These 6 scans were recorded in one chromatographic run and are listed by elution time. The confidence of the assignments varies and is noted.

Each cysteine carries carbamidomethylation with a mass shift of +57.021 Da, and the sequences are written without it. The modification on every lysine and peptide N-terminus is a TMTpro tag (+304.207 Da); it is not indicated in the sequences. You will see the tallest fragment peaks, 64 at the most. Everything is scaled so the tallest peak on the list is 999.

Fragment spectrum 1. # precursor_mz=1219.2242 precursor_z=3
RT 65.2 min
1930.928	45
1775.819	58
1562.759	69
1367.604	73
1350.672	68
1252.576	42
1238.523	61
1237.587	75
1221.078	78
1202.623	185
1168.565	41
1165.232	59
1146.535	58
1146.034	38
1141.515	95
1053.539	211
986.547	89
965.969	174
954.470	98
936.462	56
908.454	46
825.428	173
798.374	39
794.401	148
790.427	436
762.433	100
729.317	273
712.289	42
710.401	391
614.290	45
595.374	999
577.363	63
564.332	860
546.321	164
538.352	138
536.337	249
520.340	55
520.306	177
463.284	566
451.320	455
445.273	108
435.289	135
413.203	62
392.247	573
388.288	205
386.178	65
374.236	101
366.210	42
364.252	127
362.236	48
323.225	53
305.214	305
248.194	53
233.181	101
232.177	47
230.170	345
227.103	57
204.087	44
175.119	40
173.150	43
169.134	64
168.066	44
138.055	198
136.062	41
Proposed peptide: SATPEPVTDNRDVEDM[Oxidation]ELS[Phospho]DVEDDGSK at M+1
Estimated confidence: 99%
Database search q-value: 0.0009
Order not fixed by the main ion series: P4-E5, P6-V7, T8-D9, N10-D12, V13-E14, M16-S19
Fragment ions:
1930.928	45 [b15]
1775.819	58 [unassigned]
1562.759	69 [unassigned]
1367.604	73 [unassigned]
1350.672	68 [y10-98]
1252.576	42 [b20-98^2+]
1238.523	61 [unassigned]
1237.587	75 [y9-98]
1221.078	78 [unassigned]
1202.623	185 [b9]
1168.565	41 [y8]
1165.232	59 [unassigned]
1146.535	58 [unassigned]
1146.034	38 [unassigned]
1141.515	95 [unassigned]
1053.539	211 [y7]
986.547	89 [b7]
965.969	174 [b15^2+]
954.470	98 [y6]
936.462	56 [y6-18]
908.454	46 [b14^2+]
825.428	173 [y5]
798.374	39 [unassigned]
794.401	148 [b12^2+]
790.427	436 [b5]
762.433	100 [a5]
729.317	273 [unassigned]
712.289	42 [unassigned]
710.401	391 [y4]
614.290	45 [unassigned]
595.374	999 [y3]
577.363	63 [y3-18]
564.332	860 [b3]
546.321	164 [b3-18]
538.352	138 [y2]
536.337	249 [a3]
520.340	55 [y2-18]
520.306	177 [unassigned]
463.284	566 [b2]
451.320	455 [y1]
445.273	108 [b2-18]
435.289	135 [a2]
413.203	62 [internal PVTD]
392.247	573 [b1]
388.288	205 [unassigned]
386.178	65 [internal DNR]
374.236	101 [unassigned]
366.210	42 [unassigned]
364.252	127 [a1]
362.236	48 [unassigned]
323.225	53 [unassigned]
305.214	305 [tag ion]
248.194	53 [unassigned]
233.181	101 [unassigned]
232.177	47 [unassigned]
230.170	345 [unassigned]
227.103	57 [internal PE]
204.087	44 [unassigned]
175.119	40 [unassigned]
173.150	43 [unassigned]
169.134	64 [unassigned]
168.066	44 [unassigned]
138.055	198 [unassigned]
136.062	41 [unassigned]

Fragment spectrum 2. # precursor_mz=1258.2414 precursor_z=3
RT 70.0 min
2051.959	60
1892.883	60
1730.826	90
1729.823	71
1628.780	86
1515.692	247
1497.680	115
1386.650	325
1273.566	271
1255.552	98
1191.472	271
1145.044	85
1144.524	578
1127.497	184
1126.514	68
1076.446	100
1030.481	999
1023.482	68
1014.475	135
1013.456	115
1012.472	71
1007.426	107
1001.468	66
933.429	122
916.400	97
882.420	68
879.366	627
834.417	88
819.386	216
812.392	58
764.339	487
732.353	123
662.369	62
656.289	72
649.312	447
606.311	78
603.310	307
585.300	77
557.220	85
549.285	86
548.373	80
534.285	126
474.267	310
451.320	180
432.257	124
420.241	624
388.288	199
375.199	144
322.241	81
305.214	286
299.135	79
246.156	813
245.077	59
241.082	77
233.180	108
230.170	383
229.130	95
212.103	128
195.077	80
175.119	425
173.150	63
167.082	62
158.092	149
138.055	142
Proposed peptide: DNDDDQS[Phospho]DKGTYTIELENPNSEEVEAR at M+1
Estimated confidence: 98%
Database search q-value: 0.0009
Order not fixed by the main ion series: S7-T11
Fragment ions:
2051.959	60 [unassigned]
1892.883	60 [y16]
1730.826	90 [y15 iso1]
1729.823	71 [y15]
1628.780	86 [y14]
1515.692	247 [y13]
1497.680	115 [y13-18]
1386.650	325 [y12]
1273.566	271 [y11]
1255.552	98 [y11-18]
1191.472	271 [b8-98]
1145.044	85 [unassigned]
1144.524	578 [y10]
1127.497	184 [y10-17]
1126.514	68 [y10-18]
1076.446	100 [b7-98]
1030.481	999 [y9]
1023.482	68 [b13-98^2+]
1014.475	135 [unassigned]
1013.456	115 [y9-17]
1012.472	71 [y9-18]
1007.426	107 [b6]
1001.468	66 [unassigned]
933.429	122 [y8]
916.400	97 [y8-17]
882.420	68 [unassigned]
879.366	627 [b5]
834.417	88 [unassigned]
819.386	216 [y7]
812.392	58 [b9-98^2+]
764.339	487 [b4]
732.353	123 [y6]
662.369	62 [unassigned]
656.289	72 [internal PNSEEV]
649.312	447 [b3]
606.311	78 [unassigned]
603.310	307 [y5]
585.300	77 [y5-18]
557.220	85 [internal PNSEE]
549.285	86 [unassigned]
548.373	80 [unassigned]
534.285	126 [b2]
474.267	310 [y4]
451.320	180 [unassigned]
432.257	124 [unassigned]
420.241	624 [b1]
388.288	199 [unassigned]
375.199	144 [y3]
322.241	81 [unassigned]
305.214	286 [tag ion]
299.135	79 [internal PNS]
246.156	813 [y2]
245.077	59 [unassigned]
241.082	77 [unassigned]
233.180	108 [unassigned]
230.170	383 [unassigned]
229.130	95 [y2-17]
212.103	128 [internal NP]
195.077	80 [unassigned]
175.119	425 [y1]
173.150	63 [unassigned]
167.082	62 [unassigned]
158.092	149 [y1-17]
138.055	142 [unassigned]

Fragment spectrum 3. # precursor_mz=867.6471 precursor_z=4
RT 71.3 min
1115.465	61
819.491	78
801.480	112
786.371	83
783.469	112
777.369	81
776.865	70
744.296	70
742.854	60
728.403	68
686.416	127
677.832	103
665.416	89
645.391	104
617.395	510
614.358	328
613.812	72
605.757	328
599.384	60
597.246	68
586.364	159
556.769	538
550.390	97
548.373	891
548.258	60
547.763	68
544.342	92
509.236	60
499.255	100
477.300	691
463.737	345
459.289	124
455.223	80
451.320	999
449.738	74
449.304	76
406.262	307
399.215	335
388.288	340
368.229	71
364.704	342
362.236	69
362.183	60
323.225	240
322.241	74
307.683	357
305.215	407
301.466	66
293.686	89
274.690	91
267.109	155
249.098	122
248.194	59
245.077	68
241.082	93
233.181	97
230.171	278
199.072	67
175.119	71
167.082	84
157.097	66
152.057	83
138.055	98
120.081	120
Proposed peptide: TAHNS[Phospho]EADLEESFNEHELEPSS[Phospho]PK at M+2
Estimated confidence: 50%
Other candidates: TAHNS[Phospho]EADLEES[Phospho]FNEHELEPSSPK at M+2 (45%)
Fragment ions for the first candidate:
1115.465	61 [unassigned]
819.491	78 [unassigned]
801.480	112 [y5-98]
786.371	83 [unassigned]
783.469	112 [unassigned]
777.369	81 [unassigned]
776.865	70 [unassigned]
744.296	70 [unassigned]
742.854	60 [unassigned]
728.403	68 [b4]
686.416	127 [unassigned]
677.832	103 [b10-98^2+]
665.416	89 [unassigned]
645.391	104 [unassigned]
617.395	510 [y3-98]
614.358	328 [b3]
613.812	72 [unassigned]
605.757	328 [b8^2+]
599.384	60 [unassigned]
597.246	68 [b8-17^2+]
586.364	159 [a3]
556.769	538 [b8-98^2+]
550.390	97 [unassigned]
548.373	891 [y2]
548.258	60 [unassigned]
547.763	68 [unassigned]
544.342	92 [unassigned]
509.236	60 [internal EHEL]
499.255	100 [b7-98^2+]
477.300	691 [b2]
463.737	345 [b6-98^2+]
459.289	124 [b2-18]
455.223	80 [unassigned]
451.320	999 [y1]
449.738	74 [unassigned]
449.304	76 [a2]
406.262	307 [b1]
399.215	335 [b5-98^2+]
388.288	340 [unassigned]
368.229	71 [unassigned]
364.704	342 [b4^2+]
362.236	69 [unassigned]
362.183	60 [unassigned]
323.225	240 [unassigned]
322.241	74 [unassigned]
307.683	357 [b3^2+]
305.215	407 [tag ion]
301.466	66 [unassigned]
293.686	89 [unassigned]
274.690	91 [y2^2+]
267.109	155 [internal EH]
249.098	122 [internal EH-18]
248.194	59 [unassigned]
245.077	68 [unassigned]
241.082	93 [unassigned]
233.181	97 [unassigned]
230.171	278 [unassigned]
199.072	67 [unassigned]
175.119	71 [unassigned]
167.082	84 [unassigned]
157.097	66 [unassigned]
152.057	83 [unassigned]
138.055	98 [unassigned]
120.081	120 [Imm-F]

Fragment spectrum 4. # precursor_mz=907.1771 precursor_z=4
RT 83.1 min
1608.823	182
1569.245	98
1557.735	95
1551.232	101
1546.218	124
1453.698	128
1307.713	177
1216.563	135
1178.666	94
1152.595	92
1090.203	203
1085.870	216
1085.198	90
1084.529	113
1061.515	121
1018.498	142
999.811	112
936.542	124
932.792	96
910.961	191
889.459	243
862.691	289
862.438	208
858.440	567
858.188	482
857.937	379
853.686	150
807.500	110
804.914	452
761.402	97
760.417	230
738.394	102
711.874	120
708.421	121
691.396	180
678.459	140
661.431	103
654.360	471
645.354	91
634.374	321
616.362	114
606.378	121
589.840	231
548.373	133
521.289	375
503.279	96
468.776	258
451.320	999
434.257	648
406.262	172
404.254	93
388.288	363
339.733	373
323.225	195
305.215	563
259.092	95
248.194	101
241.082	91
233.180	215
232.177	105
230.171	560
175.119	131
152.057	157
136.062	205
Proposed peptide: ESLGS[Phospho]EEES[Phospho]GKDWDELEEEARK at M+1
Estimated confidence: 99%
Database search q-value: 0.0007
Order not fixed by the main ion series: S5-S9, G10-D12, L16-E17, A20-R21
Fragment ions:
1608.823	182 [y10]
1569.245	98 [unassigned]
1557.735	95 [unassigned]
1551.232	101 [unassigned]
1546.218	124 [unassigned]
1453.698	128 [unassigned]
1307.713	177 [y8]
1216.563	135 [unassigned]
1178.666	94 [y7]
1152.595	92 [unassigned]
1090.203	203 [unassigned]
1085.870	216 [unassigned]
1085.198	90 [unassigned]
1084.529	113 [unassigned]
1061.515	121 [unassigned]
1018.498	142 [b7-98]
999.811	112 [unassigned]
936.542	124 [y5]
932.792	96 [unassigned]
910.961	191 [unassigned]
889.459	243 [b6-98]
862.691	289 [unassigned]
862.438	208 [unassigned]
858.440	567 [unassigned]
858.188	482 [unassigned]
857.937	379 [unassigned]
853.686	150 [unassigned]
807.500	110 [y4]
804.914	452 [y10^2+]
761.402	97 [unassigned]
760.417	230 [b5-98]
738.394	102 [y13^3+]
711.874	120 [y9^2+]
708.421	121 [unassigned]
691.396	180 [b4]
678.459	140 [y3]
661.431	103 [y3-17]
654.360	471 [y8^2+]
645.354	91 [y8-18^2+]
634.374	321 [b3]
616.362	114 [b3-18]
606.378	121 [a3]
589.840	231 [y7^2+]
548.373	133 [unassigned]
521.289	375 [b2]
503.279	96 [b2-18]
468.776	258 [y5^2+]
451.320	999 [y1]
434.257	648 [b1]
406.262	172 [a1]
404.254	93 [y4^2+]
388.288	363 [unassigned]
339.733	373 [y3^2+]
323.225	195 [unassigned]
305.215	563 [tag ion]
259.092	95 [internal EE]
248.194	101 [unassigned]
241.082	91 [internal EE-18]
233.180	215 [unassigned]
232.177	105 [unassigned]
230.171	560 [unassigned]
175.119	131 [unassigned]
152.057	157 [unassigned]
136.062	205 [unassigned]

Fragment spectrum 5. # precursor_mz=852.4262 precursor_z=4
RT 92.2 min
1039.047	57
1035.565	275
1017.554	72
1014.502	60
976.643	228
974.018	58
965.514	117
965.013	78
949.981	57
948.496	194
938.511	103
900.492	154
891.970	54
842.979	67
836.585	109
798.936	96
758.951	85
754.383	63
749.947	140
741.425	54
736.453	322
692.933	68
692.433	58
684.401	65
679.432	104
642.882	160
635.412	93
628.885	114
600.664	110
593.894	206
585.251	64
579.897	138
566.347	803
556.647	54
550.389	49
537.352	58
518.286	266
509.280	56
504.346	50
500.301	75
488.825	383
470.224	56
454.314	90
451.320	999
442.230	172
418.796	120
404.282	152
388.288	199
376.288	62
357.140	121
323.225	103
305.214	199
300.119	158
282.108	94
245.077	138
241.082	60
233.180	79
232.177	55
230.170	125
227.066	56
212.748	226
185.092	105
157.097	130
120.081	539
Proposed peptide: VKAS[Phospho]PIT[Phospho]NDGEDEFVPSDGLDK at M+1
Estimated confidence: 99%
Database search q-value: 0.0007
Order not fixed by the main ion series: S4-I6, T7-V15, S17-D18
Fragment ions:
1039.047	57 [unassigned]
1035.565	275 [y7]
1017.554	72 [y7-18]
1014.502	60 [unassigned]
976.643	228 [b4-98]
974.018	58 [unassigned]
965.514	117 [unassigned]
965.013	78 [unassigned]
949.981	57 [unassigned]
948.496	194 [unassigned]
938.511	103 [y6]
900.492	154 [unassigned]
891.970	54 [b11-98^2+]
842.979	67 [unassigned]
836.585	109 [b2]
798.936	96 [b9-98^2+]
758.951	85 [unassigned]
754.383	63 [y11-18^2+]
749.947	140 [unassigned]
741.425	54 [b8-98^2+]
736.453	322 [y4]
692.933	68 [unassigned]
692.433	58 [unassigned]
684.401	65 [b7-98^2+]
679.432	104 [y3]
642.882	160 [b6^2+]
635.412	93 [unassigned]
628.885	114 [unassigned]
600.664	110 [unassigned]
593.894	206 [b6-98^2+]
585.251	64 [internal PSDGLD]
579.897	138 [unassigned]
566.347	803 [y2]
556.647	54 [unassigned]
550.389	49 [unassigned]
537.352	58 [b5-98^2+]
518.286	266 [y7^2+]
509.280	56 [y7-18^2+]
504.346	50 [internal KA]
500.301	75 [unassigned]
488.825	383 [b4-98^2+]
470.224	56 [internal PSDGL]
454.314	90 [b3^2+]
451.320	999 [y1]
442.230	172 [unassigned]
418.796	120 [b2^2+]
404.282	152 [b1]
388.288	199 [unassigned]
376.288	62 [a1]
357.140	121 [internal PSDG]
323.225	103 [unassigned]
305.214	199 [tag ion]
300.119	158 [internal PSD]
282.108	94 [internal PSD-18]
245.077	138 [internal ED]
241.082	60 [unassigned]
233.180	79 [unassigned]
232.177	55 [unassigned]
230.170	125 [unassigned]
227.066	56 [internal ED-18]
212.748	226 [unassigned]
185.092	105 [internal PS]
157.097	130 [internal PS-28]
120.081	539 [Imm-F]

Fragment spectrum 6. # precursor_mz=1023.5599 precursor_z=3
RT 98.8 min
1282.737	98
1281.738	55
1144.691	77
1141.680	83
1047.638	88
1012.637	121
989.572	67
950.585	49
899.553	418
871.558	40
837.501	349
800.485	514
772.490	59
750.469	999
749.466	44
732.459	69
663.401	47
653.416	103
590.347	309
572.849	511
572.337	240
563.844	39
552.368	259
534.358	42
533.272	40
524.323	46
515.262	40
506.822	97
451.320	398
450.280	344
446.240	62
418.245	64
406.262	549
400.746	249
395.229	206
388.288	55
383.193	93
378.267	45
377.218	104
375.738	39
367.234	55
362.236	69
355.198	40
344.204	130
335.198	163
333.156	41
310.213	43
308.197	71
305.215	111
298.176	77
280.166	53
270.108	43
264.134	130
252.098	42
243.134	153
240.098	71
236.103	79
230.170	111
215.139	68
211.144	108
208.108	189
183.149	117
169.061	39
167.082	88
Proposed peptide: TPSPLALEDT[Phospho]VELSSPPLSPTTK
Estimated confidence: 40%
Other candidates: TPSPLALEDTVELSS[Phospho]PPLSPTTK (30%); TPSPLALEDTVELS[Phospho]SPPLSPTTK (15%)
Fragment ions for the first candidate:
1282.737	98 [unassigned]
1281.738	55 [unassigned]
1144.691	77 [y8]
1141.680	83 [unassigned]
1047.638	88 [y7]
1012.637	121 [unassigned]
989.572	67 [unassigned]
950.585	49 [y6]
899.553	418 [unassigned]
871.558	40 [unassigned]
837.501	349 [y5]
800.485	514 [b5]
772.490	59 [a5]
750.469	999 [y4]
749.466	44 [unassigned]
732.459	69 [y4-18]
663.401	47 [unassigned]
653.416	103 [y3]
590.347	309 [b3]
572.849	511 [y8^2+]
572.337	240 [b3-18]
563.844	39 [y8-18^2+]
552.368	259 [y2]
534.358	42 [y2-18]
533.272	40 [unassigned]
524.323	46 [y7^2+]
515.262	40 [unassigned]
506.822	97 [unassigned]
451.320	398 [y1]
450.280	344 [unassigned]
446.240	62 [unassigned]
418.245	64 [unassigned]
406.262	549 [b1]
400.746	249 [unassigned]
395.229	206 [internal PSPL]
388.288	55 [unassigned]
383.193	93 [unassigned]
378.267	45 [a1]
377.218	104 [unassigned]
375.738	39 [y4^2+]
367.234	55 [unassigned]
362.236	69 [unassigned]
355.198	40 [unassigned]
344.204	130 [unassigned]
335.198	163 [unassigned]
333.156	41 [unassigned]
310.213	43 [unassigned]
308.197	71 [internal PPL]
305.215	111 [tag ion]
298.176	77 [internal SPL]
280.166	53 [internal SPL-18]
270.108	43 [unassigned]
264.134	130 [unassigned]
252.098	42 [unassigned]
243.134	153 [internal LE]
240.098	71 [unassigned]
236.103	79 [unassigned]
230.170	111 [unassigned]
215.139	68 [internal LE-28]
211.144	108 [internal PL]
208.108	189 [unassigned]
183.149	117 [internal PL-28]
169.061	39 [unassigned]
167.082	88 [unassigned]

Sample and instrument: The sample originates from Mus musculus. The study looks for mechanisms of therapeutic escape in CRLF2-rearranged Ph-like acute lymphoblastic leukemia patient-derived xenografts treated in vivo with the JAK inhibitor ruxolitinib. Leukemia cells harvested at five treatment timepoints from two xenograft models were combined in one TMT16 phosphoproteomics pool. The pool was fractionated, and each run is one fraction. Digestion: trypsin. Data were collected with HCD fragmentation on Q Exactive HF.